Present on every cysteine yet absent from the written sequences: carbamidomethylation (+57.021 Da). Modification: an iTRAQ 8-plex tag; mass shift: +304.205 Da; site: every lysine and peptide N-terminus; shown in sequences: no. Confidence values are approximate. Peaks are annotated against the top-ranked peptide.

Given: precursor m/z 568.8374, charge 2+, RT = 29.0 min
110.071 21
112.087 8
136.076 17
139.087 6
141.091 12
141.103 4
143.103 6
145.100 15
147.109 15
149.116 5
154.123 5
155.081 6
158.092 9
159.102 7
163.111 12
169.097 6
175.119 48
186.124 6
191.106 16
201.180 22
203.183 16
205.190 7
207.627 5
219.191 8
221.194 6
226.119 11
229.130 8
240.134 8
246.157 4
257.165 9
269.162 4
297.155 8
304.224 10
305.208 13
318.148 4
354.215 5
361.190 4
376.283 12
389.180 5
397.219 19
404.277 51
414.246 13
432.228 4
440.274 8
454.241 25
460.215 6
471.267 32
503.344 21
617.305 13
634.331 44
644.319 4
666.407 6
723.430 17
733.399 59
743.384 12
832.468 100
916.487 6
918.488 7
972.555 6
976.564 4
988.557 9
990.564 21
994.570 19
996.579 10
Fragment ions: y7 (733.399), b1 (404.277), y1 (175.119), y6 (634.331), y5 (471.267), y5-NH3 (454.241), b2 (503.344), y4-NH3 (397.219), imm. Y (136.076), b4 (723.430), y6-NH3 (617.305), y4 (414.246), a1 (376.283), int(GPA) (226.119), y1-NH3 (158.092), y2-NH3 (229.130), int(PAA) (240.134), imm. R-NH3 (112.087), int(GPAA) (297.155), int(GP) (155.081), int(PA) (169.097), b3 (666.407), y4^2 (207.627), int(YGPA) (389.180), int(PA-CO) (141.103), y2 (246.157)
Shortlist: {"VVYGPAAR": "99%"}
Precursor mass error: -4.7 ppm
Intensity explained: 50%
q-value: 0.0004
Observed mass: 1135.660 Da
Residues the ladder does not order: P5-A6

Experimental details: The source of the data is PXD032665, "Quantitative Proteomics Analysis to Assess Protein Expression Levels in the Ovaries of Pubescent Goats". The analysed material came from Capra hircus. Proteins were digested with trypsin. The peptides were measured on Q Exactive HF.